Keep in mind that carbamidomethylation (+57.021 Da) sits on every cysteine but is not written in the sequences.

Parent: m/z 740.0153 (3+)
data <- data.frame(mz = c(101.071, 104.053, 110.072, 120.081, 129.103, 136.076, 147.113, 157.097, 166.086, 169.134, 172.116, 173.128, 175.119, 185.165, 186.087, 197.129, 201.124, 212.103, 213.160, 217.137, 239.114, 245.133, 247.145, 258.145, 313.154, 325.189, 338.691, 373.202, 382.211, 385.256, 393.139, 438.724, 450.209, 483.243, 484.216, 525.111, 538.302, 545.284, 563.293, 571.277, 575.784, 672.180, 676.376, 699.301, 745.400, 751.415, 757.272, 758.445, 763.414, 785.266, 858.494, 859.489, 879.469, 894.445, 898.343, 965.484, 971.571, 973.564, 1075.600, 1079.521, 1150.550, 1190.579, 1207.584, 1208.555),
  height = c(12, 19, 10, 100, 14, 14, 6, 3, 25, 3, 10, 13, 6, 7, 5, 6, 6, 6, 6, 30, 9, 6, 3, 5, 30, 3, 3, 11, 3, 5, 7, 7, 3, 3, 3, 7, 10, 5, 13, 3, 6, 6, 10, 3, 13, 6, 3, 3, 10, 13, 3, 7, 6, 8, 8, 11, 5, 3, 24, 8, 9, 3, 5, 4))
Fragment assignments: {"immonium F": 120.08, "y2": 313.15, "y1": 166.09, "immonium M": 104.05, "b6": 563.29, "b8-H2O": 745.40, "internal-LS-CO": 173.13, "immonium Q": 101.07, "b8-H2O++": 373.20, "b10": 965.48, "immonium H": 110.07, "b8": 763.41, "b7": 676.38, "b12": 1150.55, "b2": 239.11, "b9": 894.45, "b11": 1079.52, "b9-H2O++": 438.72, "b12++": 575.78, "internal-PN": 212.10, "internal-LS": 201.12, "b6-H2O": 545.28, "internal-AN": 186.09, "b13": 1207.58, "b10++": 483.24, "b8++": 382.21, "b7++": 338.69, "b5": 450.21, "y6": 699.30, "internal-PNTNG": 484.22}
Best hit: HTGPGILSMANAGPNTNGSQFF
Est. probability: 0.99
Modifications: none | Matched intensity: 60% | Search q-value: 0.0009 | Organism: Homo sapiens | Precursor neutral mass: 2217.024 Da | Cleavage: one end was not made by the enzyme | Residues whose order the peaks leave open: H1-T2, G3-G5, P14-T16, N17-Q20

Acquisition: The origin of the sample is Homo sapiens. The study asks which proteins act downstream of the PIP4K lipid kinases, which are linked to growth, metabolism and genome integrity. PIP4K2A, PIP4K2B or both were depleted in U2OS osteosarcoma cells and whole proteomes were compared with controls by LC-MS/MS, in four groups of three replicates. Conditions of this sample: strain: U2OS; material: cells. Enzyme used for proteolysis: trypsin. MS/MS acquired on Q Exactive.